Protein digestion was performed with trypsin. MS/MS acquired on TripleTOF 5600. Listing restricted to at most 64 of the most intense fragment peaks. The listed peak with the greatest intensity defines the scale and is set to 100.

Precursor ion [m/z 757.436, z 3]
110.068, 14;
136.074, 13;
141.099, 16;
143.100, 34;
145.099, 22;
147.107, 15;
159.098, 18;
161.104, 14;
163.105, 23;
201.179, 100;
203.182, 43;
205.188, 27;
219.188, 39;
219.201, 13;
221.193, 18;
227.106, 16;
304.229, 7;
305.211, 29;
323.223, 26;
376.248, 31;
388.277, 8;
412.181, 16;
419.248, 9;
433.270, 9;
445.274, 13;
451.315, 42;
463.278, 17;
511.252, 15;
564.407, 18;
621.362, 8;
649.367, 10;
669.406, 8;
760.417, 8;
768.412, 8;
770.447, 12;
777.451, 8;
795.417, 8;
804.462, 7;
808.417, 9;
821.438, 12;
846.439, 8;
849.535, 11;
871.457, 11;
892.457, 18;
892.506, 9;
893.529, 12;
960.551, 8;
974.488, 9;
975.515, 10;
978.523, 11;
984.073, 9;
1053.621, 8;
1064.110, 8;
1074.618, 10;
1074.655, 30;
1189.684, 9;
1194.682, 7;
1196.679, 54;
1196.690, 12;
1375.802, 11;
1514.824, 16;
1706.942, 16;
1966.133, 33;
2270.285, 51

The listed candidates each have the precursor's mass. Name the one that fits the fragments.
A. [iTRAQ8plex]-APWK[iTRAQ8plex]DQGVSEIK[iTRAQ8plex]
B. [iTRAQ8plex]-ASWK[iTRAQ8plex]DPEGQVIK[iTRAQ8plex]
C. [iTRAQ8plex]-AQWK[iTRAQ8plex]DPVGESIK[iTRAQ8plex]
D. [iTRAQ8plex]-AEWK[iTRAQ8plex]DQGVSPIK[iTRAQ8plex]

Result: B, [iTRAQ8plex]-ASWK[iTRAQ8plex]DPEGQVIK[iTRAQ8plex].

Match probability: 99%
Annotated peaks:
- 376.248: b1
- 445.274: b2-H2O
- 451.315: y1
- 463.278: b2
- 564.407: y2
- 621.362: a3
- 649.367: b3
- 795.417: b9-H2O++
- 1074.655: y7
- 1189.684: y8
- 1196.690: b5
- 1706.942: b10